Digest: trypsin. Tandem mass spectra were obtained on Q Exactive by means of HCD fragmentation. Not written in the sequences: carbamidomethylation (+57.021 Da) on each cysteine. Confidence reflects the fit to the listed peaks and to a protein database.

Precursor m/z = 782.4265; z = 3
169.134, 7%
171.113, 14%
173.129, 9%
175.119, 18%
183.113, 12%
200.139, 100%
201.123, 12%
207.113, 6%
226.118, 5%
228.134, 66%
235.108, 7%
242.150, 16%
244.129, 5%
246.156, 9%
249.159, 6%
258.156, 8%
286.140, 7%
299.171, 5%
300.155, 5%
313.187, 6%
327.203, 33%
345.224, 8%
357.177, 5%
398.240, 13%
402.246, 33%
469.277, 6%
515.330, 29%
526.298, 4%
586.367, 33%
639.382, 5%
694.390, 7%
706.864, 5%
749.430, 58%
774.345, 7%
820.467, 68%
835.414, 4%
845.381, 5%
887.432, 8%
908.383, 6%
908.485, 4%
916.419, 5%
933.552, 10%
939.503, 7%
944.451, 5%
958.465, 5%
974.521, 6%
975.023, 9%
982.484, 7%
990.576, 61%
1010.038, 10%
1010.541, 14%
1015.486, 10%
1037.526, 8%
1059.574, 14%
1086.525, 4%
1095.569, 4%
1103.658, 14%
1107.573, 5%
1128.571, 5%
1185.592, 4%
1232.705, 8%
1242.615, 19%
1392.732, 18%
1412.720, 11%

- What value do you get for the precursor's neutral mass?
  2344.258 Da, which is the difference m/z − 1.00728 multiplied by 3.

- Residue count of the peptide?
  Peptide length = 23 residues.

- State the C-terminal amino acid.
  Arginine [R].

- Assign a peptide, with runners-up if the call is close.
  NIVAAGLADKCEIGIAYAIGVAR
Confidence: 99%
Not ruled out: n/a

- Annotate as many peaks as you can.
  m/z 175.119: y1
m/z 246.156: y2
m/z 345.224: y3
m/z 402.246: y4
m/z 515.330: y5
m/z 586.367: y6
m/z 749.430: y7
m/z 820.467: y8
m/z 933.552: y9
m/z 990.576: y10
m/z 1103.658: y11
m/z 1232.705: y12
m/z 1392.732: y13
m/z 974.521: y19^2
m/z 1010.038: y20^2
m/z 1059.574: y21^2
m/z 228.134: b2
m/z 327.203: b3
m/z 398.240: b4
m/z 469.277: b5
m/z 526.298: b6
m/z 639.382: b7
m/z 1242.615: b12
m/z 1412.720: b14
m/z 706.864: b14^2
m/z 1095.569: b11-18
m/z 200.139: a2
m/z 171.113: internal VA
m/z 207.113: internal AY-28
m/z 235.108: internal AY
m/z 242.150: internal VAA
m/z 244.129: internal DK
m/z 299.171: internal VAAG
m/z 300.155: internal LAD
m/z 313.187: internal AAGL
m/z 357.177: internal GLAD
m/z 975.023: y19^2 13C
m/z 1010.541: y20^2 13C

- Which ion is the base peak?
  m/z 200.139 is due to a2, that is, the first 2 residues (NI), charge 1+, minus CO.